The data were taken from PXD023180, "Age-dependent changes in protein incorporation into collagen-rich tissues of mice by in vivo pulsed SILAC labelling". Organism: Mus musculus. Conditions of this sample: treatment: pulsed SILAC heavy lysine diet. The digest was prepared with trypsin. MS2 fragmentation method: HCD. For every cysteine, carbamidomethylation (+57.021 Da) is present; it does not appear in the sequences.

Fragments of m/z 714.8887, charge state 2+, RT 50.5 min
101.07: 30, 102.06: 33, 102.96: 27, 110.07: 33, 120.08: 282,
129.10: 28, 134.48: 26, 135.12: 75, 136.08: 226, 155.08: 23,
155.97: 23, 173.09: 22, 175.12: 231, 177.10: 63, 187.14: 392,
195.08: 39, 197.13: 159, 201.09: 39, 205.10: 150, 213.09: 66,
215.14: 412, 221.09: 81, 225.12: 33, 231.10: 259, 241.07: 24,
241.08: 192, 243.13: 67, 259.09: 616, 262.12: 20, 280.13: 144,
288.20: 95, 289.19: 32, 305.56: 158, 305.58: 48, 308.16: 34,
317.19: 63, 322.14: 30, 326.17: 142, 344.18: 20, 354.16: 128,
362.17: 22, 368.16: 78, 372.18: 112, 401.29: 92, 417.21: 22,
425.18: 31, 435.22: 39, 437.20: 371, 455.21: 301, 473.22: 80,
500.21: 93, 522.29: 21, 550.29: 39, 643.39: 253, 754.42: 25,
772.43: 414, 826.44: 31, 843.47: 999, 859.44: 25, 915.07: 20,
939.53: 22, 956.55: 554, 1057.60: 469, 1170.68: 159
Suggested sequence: EELTLAENQLLR (confidence 99%)
Modifications: none; Calculated mass: 1427.7620 Da; Share of listed intensity explained: 71%; Bond coverage: 9 of 11; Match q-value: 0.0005; Protein: Mimecan (Ogn, Q62000); Protein positions: 170-181; Neutral mass: 1427.763 Da; Termini: one end was not made by the enzyme; Order taken from the database: N8-Q9
Annotated peaks:
  101.07 immonium Q
  102.06 a1
  173.09 internal AE-CO
  175.12 y1
  187.14 internal LT-CO
  197.13 internal LT-H2O
  201.09 internal AE
  215.14 internal LT
  225.12 internal EL-H2O
  231.10 a2
  241.08 b2-H2O
  243.13 internal EL
  259.09 b2
  288.20 y2
  344.18 a3
  354.16 b3-H2O
  372.18 b3
  401.29 y3
  455.21 b4-H2O
  473.22 b4
  643.39 y5
  754.42 y6-H2O
  772.43 y6
  826.44 y7-NH3
  843.47 y7
  939.53 y8-NH3
  956.55 y8
  1057.60 y9
  1170.68 y10